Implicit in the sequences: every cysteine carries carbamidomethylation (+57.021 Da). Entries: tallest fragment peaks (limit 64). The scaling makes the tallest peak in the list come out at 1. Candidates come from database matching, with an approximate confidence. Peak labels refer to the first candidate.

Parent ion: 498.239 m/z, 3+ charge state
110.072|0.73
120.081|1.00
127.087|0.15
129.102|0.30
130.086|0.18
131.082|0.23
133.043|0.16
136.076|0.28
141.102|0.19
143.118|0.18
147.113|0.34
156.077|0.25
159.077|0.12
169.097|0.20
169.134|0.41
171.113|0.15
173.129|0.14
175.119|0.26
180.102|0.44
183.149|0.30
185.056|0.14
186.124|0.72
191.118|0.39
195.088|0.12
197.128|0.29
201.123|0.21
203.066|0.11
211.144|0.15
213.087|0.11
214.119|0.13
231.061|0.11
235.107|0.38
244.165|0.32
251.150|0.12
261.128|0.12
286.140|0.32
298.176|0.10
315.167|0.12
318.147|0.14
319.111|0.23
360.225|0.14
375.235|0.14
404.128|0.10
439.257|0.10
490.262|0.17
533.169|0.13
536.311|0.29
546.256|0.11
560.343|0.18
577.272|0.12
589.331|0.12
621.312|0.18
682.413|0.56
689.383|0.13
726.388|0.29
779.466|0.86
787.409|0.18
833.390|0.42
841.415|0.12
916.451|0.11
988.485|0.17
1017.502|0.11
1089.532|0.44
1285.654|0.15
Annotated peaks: 147.11 y1, 787.41 y6, 916.45 y7, 1017.50 y8, 214.12 b2, 129.10 y1-H2O, 130.09 y1-NH3, 186.12 a2, 110.07 Imm-H, 120.08 Imm-F
Leading candidate: NVDFTETW[+31.9898]AHLK 0.35
Observed mass: 1491.695 Da

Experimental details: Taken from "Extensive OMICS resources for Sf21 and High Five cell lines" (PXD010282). Species listed for the study: Spodoptera frugiperda and Trichoplusia ni. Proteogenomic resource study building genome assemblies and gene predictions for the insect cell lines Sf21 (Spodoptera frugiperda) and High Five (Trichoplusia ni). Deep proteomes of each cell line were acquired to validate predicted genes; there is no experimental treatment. Sample details: strain: Sf21; material: cells; extract: tryptic peptides, high pH reversed-phase prefractionated; method: MaxQuant Andromeda peak list, HCD FTMS. The protease used was trypsin. The software merged each recognised isotope cluster into one peak at charge 1.